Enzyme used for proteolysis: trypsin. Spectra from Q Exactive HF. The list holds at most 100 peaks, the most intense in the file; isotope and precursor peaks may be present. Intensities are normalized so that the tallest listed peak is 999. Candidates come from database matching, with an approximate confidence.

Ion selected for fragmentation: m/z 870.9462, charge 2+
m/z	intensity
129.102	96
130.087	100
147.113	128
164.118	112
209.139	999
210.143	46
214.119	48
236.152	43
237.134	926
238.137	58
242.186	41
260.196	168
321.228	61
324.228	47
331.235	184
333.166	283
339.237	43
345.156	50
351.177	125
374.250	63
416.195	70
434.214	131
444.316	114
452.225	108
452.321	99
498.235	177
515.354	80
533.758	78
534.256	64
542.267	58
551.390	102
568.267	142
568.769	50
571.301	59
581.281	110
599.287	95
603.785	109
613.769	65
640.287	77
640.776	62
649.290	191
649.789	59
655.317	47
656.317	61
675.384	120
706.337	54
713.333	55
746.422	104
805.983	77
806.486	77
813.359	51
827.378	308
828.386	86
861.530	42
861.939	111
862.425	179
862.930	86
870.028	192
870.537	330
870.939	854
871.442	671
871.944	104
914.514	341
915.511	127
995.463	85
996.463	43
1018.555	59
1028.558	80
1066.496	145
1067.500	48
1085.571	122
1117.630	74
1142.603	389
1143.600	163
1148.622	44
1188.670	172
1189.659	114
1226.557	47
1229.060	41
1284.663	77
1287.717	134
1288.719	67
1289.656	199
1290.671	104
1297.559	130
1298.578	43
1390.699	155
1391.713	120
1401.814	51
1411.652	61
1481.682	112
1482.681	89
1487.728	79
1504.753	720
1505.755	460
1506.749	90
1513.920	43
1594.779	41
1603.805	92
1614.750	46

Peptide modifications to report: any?
Yes, the peptide carries carbamidomethylation on C12.

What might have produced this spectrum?
HVNTFGGNPAAC[Carbamidomethyl]ALALK
Reliability: firm, 99%
Not ruled out: none in contention

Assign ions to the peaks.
[(147.113, "y1"), (260.196, "y2"), (331.235, "y3"), (444.316, "y4"), (515.354, "y5"), (675.384, "y6"), (746.422, "y7"), (914.514, "y9"), (1028.558, "y10"), (1085.571, "y11"), (1142.603, "y12"), (1289.656, "y13"), (1390.699, "y14"), (1504.753, "y15"), (1603.805, "y16"), (237.134, "b2"), (351.177, "b3"), (452.225, "b4"), (599.287, "b5"), (656.317, "b6"), (713.333, "b7"), (827.378, "b8"), (995.463, "b10"), (498.235, "b10++"), (1066.496, "b11"), (533.758, "b11++"), (1226.557, "b12"), (613.769, "b12++"), (1297.559, "b13"), (649.290, "b13++"), (1481.682, "b15"), (1594.779, "b16"), (129.102, "y1-H2O"), (130.087, "y1-NH3"), (242.186, "y2-H2O"), (1487.728, "y15-NH3"), (333.166, "b3-H2O"), (434.214, "b4-H2O"), (581.281, "b5-H2O"), (640.287, "b13-H2O++"), (640.776, "b13-NH3++"), (209.139, "a2"), (571.301, "a5"), (861.939, "prec-H2O++"), (862.425, "prec-NH3++"), (870.939, "prec++"), (214.119, "VN internal"), (345.156, "C[Carbamidomethyl]AL internal"), (416.195, "AC[Carbamidomethyl]AL internal"), (210.143, "a2 isotope"), (238.137, "b2 isotope"), (534.256, "b11++ isotope"), (649.789, "b13++ isotope"), (828.386, "b8 isotope"), (862.930, "prec-NH3++ isotope"), (871.442, "prec++ isotope"), (871.944, "prec++ 2nd isotope"), (915.511, "y9 isotope"), (996.463, "b10 isotope"), (1067.500, "b11 isotope"), (1143.600, "y12 isotope"), (1290.671, "y13 isotope"), (1391.713, "y14 isotope"), (1482.681, "b15 isotope"), (1505.755, "y15 isotope"), (1506.749, "y15 2nd isotope")]

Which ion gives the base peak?
For m/z 209.139, the assignment is a2: the first 2 residues (HV), charge 1+, minus CO.

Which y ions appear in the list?
y1, y2, y3, y4, y5, y6, y7, y9, y10, y11, y12, y13, y14, y15 and y16.